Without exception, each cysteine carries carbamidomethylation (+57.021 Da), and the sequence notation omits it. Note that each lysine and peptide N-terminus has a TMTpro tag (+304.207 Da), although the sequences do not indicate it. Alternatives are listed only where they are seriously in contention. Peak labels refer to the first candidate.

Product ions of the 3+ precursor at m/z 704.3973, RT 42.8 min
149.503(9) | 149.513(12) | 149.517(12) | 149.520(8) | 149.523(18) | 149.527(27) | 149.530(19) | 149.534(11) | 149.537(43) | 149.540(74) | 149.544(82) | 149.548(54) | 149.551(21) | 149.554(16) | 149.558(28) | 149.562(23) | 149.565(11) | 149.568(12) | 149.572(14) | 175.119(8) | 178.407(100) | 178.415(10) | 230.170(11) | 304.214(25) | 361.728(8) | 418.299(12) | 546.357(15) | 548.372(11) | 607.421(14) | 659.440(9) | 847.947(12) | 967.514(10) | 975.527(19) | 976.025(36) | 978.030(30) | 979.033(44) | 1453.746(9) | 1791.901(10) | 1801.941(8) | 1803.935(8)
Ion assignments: none
Rank 1: not identified

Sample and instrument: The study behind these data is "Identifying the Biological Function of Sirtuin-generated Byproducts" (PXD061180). The sample was prepared from Homo sapiens. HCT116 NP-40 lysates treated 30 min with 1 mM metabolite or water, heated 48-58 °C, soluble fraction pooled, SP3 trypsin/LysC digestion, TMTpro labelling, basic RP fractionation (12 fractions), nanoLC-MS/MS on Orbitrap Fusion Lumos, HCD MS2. Digested with trypsin. Instrument: Orbitrap Fusion Lumos (fragmentation by HCD).